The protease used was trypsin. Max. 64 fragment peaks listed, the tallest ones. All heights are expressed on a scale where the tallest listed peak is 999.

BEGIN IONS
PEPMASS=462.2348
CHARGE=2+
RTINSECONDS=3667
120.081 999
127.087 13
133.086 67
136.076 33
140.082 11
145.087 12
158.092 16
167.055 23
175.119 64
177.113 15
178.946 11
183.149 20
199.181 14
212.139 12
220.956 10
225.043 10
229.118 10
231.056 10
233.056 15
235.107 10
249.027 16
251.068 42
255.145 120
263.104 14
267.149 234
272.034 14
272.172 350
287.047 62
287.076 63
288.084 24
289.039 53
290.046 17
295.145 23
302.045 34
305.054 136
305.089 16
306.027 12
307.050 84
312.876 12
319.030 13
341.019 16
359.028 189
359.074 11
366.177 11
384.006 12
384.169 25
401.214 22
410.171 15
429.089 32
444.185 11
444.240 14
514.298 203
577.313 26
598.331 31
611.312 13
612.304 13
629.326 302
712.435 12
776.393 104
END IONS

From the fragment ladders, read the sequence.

The precursor appears at m/z 462.2348 with charge 2+; its neutral mass is 922.455 Da.

Series: y; read from: C-terminus; start: water plus a proton (19.018):
y1 175.119: +156.101 = R
y2 272.172: +97.053 = P
y3 401.214: +129.042 = E
y4 514.298: +113.084 = L/I
y5 629.326: +115.028 = D
y6 776.393: +147.067 = F
Mass difference, last y ion to MH+: 147.07 = F

b series, N-terminal end first, starting from the mass of a proton (1.007):
b2 295.145: +294.138 = a mass that would fit F + F
b3 410.171: +115.026 = D

The sequence assigned to this spectrum is FFDLEPR, and its computed mass is 922.455 Da. The masses do not tell L from I, so that choice is not read from the ladders.

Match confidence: 99%
Fragment ions:
mz,ion
120.081,immonium F
272.172,y2
629.326,y5
267.149,a2
514.298,y4
255.145,y2-NH3
776.393,y6
175.119,y1
295.145,b2
401.214,y3
158.092,y1-NH3
410.171,b3
263.104,int FD
611.312,y5-H2O
612.304,y5-NH3
229.118,int DL
235.107,int FD-CO